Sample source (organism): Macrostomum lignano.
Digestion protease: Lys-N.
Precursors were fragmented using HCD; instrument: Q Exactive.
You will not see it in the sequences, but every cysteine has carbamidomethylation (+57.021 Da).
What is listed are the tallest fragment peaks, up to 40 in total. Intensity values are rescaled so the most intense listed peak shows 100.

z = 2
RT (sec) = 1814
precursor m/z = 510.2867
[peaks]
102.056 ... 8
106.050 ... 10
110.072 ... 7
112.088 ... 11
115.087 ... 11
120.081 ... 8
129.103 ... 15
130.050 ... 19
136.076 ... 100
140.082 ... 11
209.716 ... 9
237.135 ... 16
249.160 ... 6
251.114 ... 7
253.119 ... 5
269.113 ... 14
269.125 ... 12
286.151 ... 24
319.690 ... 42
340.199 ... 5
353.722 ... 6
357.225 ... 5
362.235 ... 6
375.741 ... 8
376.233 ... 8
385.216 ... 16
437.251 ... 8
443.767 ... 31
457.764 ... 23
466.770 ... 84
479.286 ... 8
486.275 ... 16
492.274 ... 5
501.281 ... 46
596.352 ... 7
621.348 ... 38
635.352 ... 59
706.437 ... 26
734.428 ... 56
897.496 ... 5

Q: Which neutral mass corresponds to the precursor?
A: The value is 1018.559 Da, the product of (m/z − 1.00728) and 2.

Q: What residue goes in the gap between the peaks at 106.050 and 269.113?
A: For a gap of 163.063, the match is tyrosine (Y), with residue mass 163.063.

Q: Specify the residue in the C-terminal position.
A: Serine, symbol S.

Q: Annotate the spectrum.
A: 102.056 is a1, 106.050 is y1, 112.088 is immonium R-17, 130.050 is b1, 136.076 is immonium Y, 269.113 is y2, 269.125 is b2-17, 286.151 is b2, 319.690 is b5(2+), 357.225 is a3, 376.233 is b6(2+), 385.216 is b3, 437.251 is y7-17(2+), 457.764 is b7(2+), 501.281 is parent-18(2+), 621.348 is b5-17, 635.352 is y5, 897.496 is b7-17

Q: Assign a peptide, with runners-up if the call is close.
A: (+42.01)-SRVPRIYS (confidence 99%)